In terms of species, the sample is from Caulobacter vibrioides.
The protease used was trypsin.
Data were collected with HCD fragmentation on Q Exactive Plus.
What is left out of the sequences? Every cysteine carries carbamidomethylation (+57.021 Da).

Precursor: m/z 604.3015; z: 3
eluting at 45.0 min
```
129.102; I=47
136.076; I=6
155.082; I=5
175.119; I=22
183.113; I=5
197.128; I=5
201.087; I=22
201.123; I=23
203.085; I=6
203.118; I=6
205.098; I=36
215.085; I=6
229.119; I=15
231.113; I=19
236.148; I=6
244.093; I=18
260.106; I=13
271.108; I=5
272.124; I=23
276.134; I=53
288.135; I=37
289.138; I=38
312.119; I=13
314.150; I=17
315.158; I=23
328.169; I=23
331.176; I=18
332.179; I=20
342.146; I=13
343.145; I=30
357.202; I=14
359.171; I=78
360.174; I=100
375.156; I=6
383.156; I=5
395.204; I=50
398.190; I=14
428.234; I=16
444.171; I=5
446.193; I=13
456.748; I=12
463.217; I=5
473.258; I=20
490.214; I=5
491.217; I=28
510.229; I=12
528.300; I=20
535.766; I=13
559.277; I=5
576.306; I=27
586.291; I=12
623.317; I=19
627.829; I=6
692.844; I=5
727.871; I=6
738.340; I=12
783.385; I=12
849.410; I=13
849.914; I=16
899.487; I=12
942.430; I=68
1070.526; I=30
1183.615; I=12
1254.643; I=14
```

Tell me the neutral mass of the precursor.
(m/z − 1.00728) × 3 = 1809.883 Da.

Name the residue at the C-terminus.
It is arginine (R).

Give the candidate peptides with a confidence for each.
IDQAEALKGFDLDGYR 0.99

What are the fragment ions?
{"175.119": "y(1) +R", "395.204": "y(3) +GY", "510.229": "y(4) +D", "623.317": "y(5) +L", "738.340": "y(6) +D", "942.430": "y(8) +GF", "1070.526": "y(9) +K", "535.766": "y(9)^2", "1183.615": "y(10) +L", "1254.643": "y(11) +A", "627.829": "y(11)^2", "727.871": "y(13)^2 +AE", "849.410": "y(15)^2 +DQ", "229.119": "b(2) +ID", "783.385": "y(14)-NH3^2", "586.291": "b(11)-NH3^2", "201.123": "a(2)", "272.124": "internal AEA", "444.171": "internal DQAE", "491.217": "internal FDLD", "136.076": "immonium Y", "849.914": "y(15)^2+i"}

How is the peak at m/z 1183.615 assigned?
Identity of m/z 1183.615: y(10) - the last 10 residues (LKGFDLDGYR), charge 1+.

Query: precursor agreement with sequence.
Against the calculated m/z of 604.3039, the error is -3.9 ppm.